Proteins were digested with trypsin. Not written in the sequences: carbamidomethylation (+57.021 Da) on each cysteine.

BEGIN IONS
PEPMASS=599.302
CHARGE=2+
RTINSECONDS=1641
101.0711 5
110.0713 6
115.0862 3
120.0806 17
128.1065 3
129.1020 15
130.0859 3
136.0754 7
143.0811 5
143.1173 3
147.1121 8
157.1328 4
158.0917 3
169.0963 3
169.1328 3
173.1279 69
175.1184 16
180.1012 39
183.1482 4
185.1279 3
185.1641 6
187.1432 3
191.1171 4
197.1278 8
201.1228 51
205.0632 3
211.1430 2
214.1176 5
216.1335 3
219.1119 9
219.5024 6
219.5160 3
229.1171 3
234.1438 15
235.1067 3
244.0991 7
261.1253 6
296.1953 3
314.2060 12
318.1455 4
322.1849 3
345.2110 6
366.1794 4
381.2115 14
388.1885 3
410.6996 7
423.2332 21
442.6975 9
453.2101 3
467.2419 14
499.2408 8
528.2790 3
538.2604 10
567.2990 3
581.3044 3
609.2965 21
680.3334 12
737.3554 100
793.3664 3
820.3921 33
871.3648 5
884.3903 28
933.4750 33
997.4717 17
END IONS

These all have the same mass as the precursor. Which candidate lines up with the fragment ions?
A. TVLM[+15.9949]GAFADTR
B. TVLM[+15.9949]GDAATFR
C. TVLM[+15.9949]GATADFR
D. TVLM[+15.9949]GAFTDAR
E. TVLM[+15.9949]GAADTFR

Pick E, TVLM[+15.9949]GAADTFR. Count of matched b and y ions: 10 for A, 11 for B, 11 for C, 10 for D and 13 for E.

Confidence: 0.99
Labelled peaks: {"y7": 737.36, "a2": 173.13, "b2": 201.12, "y8-CH4SO": 820.39, "y9-CH4SO": 933.48, "y8": 884.39, "y3": 423.23, "y5": 609.30, "F immonium": 120.08, "y9": 997.47, "y1": 175.12, "y9-CH4SO++": 467.24, "y6": 680.33, "b3": 314.21, "y4": 538.26, "y8++": 442.70, "y9++": 499.24, "y8-CH4SO++": 410.70, "int LM[+15.9949]": 261.13, "int AA": 143.08, "int LM[+15.9949]G": 318.15, "b3-H2O": 296.20, "p-CH4SO++": 567.30, "int AA-CO": 115.09, "int M[+15.9949]G": 205.06, "y2": 322.18, "y1-NH3": 158.09}